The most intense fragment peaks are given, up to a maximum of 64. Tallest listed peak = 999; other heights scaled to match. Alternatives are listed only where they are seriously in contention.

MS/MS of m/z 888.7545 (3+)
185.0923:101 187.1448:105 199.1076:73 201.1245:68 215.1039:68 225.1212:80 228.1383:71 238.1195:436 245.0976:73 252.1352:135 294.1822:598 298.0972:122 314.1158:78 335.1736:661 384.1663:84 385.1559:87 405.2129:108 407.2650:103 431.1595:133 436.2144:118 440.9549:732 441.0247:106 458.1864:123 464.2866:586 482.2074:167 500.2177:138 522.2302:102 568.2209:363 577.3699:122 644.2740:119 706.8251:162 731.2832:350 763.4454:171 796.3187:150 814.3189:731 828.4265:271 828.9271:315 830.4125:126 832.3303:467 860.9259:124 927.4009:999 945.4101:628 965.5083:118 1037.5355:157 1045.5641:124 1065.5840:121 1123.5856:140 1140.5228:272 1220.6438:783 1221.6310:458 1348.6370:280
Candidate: [Acetyl]-VEC[Carbamidomethyl]HYTLPPGTM[Oxidation]PSASDWIGIFK
Probability correct: 0.60
Alternatives: [Acetyl]-VEC[Carbamidomethyl]HYTLPP[Oxidation]GTMPSASDWIGIFK (0.25)
Same sequence; the site is what is uncertain.
From protein: Calcium-binding and coiled-coil domain-containing protein 1 (CALCOCO1, Q9P1Z2)
Location: 30-52
Taxon: Homo sapiens
Neutral mass: 2663.242 Da
Marked peaks for the leading candidate: 185.0923 [internal-PS] | 245.0976 [internal-M[Oxidation]P] | 252.1352 [internal-PPG] | 294.1822 [y2+] | 298.0972 [internal-C[Carbamidomethyl]H] | 407.2650 [y3+] | 431.1595 [b3+] | 458.1864 [internal-PSASD] | 464.2866 [y4+] | 500.2177 [internal-PPGTM[Oxidation]] | 568.2209 [b4+] | 577.3699 [y5+] | 731.2832 [b5+] | 763.4454 [y6+] | 814.3189 [b6-H2O+] | 832.3303 [b6+] | 927.4009 [b7-H2O+] | 945.4101 [b7+] | 965.5083 [y8+] | 1123.5856 [y10+] | 1220.6438 [y11+]

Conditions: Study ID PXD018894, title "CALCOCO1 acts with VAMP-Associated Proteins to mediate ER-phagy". Taxon: Homo sapiens. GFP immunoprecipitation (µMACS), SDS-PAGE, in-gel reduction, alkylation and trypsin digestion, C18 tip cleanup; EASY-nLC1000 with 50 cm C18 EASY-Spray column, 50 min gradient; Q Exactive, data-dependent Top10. Experimental condition: strain: Flp-In T-REx HEK293; material: cell lysate; genotype: stable expression of EGFP-CALCOCO1; treatment: bait: EGFP-CALCOCO1; extract: GFP immunoprecipitate. Digestion protease: trypsin. The instrument in this experiment was Q Exactive; ions were fragmented by HCD.